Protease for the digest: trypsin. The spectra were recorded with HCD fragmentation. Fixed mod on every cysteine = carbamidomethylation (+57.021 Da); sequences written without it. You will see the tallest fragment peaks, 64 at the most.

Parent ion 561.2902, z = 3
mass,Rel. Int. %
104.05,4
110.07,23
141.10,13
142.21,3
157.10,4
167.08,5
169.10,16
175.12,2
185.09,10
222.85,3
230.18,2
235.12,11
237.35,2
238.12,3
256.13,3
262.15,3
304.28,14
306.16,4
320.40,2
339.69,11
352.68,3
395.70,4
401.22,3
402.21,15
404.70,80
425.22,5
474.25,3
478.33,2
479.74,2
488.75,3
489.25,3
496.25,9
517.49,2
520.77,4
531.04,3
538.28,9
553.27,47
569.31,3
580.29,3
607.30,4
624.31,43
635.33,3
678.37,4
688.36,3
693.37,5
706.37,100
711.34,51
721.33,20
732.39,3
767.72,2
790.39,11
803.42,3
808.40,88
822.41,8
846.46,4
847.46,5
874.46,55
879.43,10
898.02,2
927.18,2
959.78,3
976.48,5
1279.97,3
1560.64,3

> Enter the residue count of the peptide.
The peptide has 17 residues.

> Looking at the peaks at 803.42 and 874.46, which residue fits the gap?
The spacing comes out at 71.04. That corresponds to alanine (A), residue mass 71.04.

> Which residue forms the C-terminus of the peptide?
Residue: arginine (R).

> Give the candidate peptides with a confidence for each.
APHPFGVPAPSAGAYSR
P(correct): 99%

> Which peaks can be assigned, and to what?
110.07 imm(H); 141.10 a(2); 157.10 int GV; 167.08 int PS-H2O; 169.10 b(2); 175.12 y(1); 185.09 int PS; 235.12 int PH; 238.12 int APS-H2O; 256.13 int APS; 262.15 y(2); 306.16 b(3); 395.70 y(8)-H2O^2; 401.22 int PFGV; 402.21 b(8)^2; 404.70 y(8)^2; 425.22 y(3); 479.74 y(10)-H2O^2; 488.75 y(10)^2; 489.25 y(10)^2+i; 496.25 y(4); 520.77 b(11)-H2O^2; 538.28 y(11)^2; 553.27 y(5); 569.31 int PFGVPA; 607.30 b(6); 624.31 y(6); 635.33 int PHPFGV; 678.37 a(7); 688.36 b(7)-H2O; 706.37 b(7); 711.34 y(7); 790.39 y(8)-H2O; 803.42 b(8); 808.40 y(8); 846.46 a(9); 874.46 b(9); 879.43 y(9); 976.48 y(10)